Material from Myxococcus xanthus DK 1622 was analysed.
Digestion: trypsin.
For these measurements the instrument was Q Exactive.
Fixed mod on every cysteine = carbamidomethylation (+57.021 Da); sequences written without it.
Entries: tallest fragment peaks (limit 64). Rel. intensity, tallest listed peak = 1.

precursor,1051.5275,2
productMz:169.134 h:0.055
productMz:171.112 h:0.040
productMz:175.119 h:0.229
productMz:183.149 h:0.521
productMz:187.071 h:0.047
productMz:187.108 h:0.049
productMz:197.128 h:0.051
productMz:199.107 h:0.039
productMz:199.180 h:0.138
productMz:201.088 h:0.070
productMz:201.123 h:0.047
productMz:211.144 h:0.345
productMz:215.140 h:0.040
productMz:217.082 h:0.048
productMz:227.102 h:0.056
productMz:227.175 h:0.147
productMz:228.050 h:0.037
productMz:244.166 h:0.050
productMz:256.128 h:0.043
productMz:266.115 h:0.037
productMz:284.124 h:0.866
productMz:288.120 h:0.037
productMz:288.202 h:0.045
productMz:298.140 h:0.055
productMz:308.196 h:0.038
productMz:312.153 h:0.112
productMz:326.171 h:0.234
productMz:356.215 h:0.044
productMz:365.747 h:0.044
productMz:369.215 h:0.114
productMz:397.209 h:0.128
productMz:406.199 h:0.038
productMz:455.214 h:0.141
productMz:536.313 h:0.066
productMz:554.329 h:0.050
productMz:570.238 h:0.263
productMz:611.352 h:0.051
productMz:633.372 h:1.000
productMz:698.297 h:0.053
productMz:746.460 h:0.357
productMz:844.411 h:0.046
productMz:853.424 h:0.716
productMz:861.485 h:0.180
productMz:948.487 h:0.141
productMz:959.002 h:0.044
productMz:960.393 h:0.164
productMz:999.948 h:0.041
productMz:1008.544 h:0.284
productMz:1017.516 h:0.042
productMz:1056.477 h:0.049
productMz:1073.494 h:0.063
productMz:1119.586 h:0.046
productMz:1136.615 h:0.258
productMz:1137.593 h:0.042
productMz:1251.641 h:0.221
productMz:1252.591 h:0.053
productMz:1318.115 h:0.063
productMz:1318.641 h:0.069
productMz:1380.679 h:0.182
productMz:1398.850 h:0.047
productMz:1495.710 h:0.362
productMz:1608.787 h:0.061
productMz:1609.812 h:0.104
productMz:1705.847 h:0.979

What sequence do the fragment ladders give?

With m/z 1051.5275 and charge 2+, the precursor has a neutral mass of 2101.040 Da.

y-ion series, C-terminus onward, starting at 19.018 (water plus a proton):
y1 175.119: +156.101 = R
y2 288.202: +113.083 = L/I
y4 536.313: +248.111 = tentatively F + T, order unknown
y5 633.372: +97.059 = P
y6 746.460: +113.088 = L/I
y7 861.485: +115.025 = D
y8 1008.544: +147.059 = F
y9 1136.615: +128.071 = Q
y10 1251.641: +115.026 = D
y11 1380.679: +129.038 = E
y12 1495.710: +115.031 = D
y13 1608.787: +113.077 = L/I
y14 1705.847: +97.060 = P
Between the last y ion and the whole peptide (MH+): 396.20 = a gap of unknown composition

b ions in order from the N-terminus, measured from a proton (1.007):
b 187.071: +186.064 = tentatively W, or A + D, or E + G, order unknown
b 284.124: +97.053 = P
b 397.209: +113.085 = L/I

From these steps alone: [186.064 Da]PLPLDEDQFDLP[248.111 Da]LR. Read L as L or I.

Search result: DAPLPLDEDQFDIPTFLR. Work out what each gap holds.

186.064 = DA (calculated 186.064)
248.111 = TF (calculated 248.116)
Calculated mass 2101.037 Da; observed 2101.040 Da.

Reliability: 0.99
Labelled peaks:
171.112,PT-CO internal
175.119,y1+
183.149,PL-CO internal
187.071,b2+
199.107,PT internal
211.144,PL internal
256.128,a3+
266.115,b3-H2O+
284.124,b3+
288.202,y2+
308.196,PLP internal
326.171,PLD internal
369.215,a4+
397.209,b4+
455.214,PLDE internal
536.313,y4+
570.238,PLDED internal
633.372,y5+
698.297,PLDEDQ internal
746.460,y6+
844.411,y14-H2O++
853.424,y14++
861.485,y7+
1008.544,y8+
1119.586,y9-NH3+
1136.615,y9+
1251.641,y10+
1380.679,y11+
1495.710,y12+
1608.787,y13+
1705.847,y14+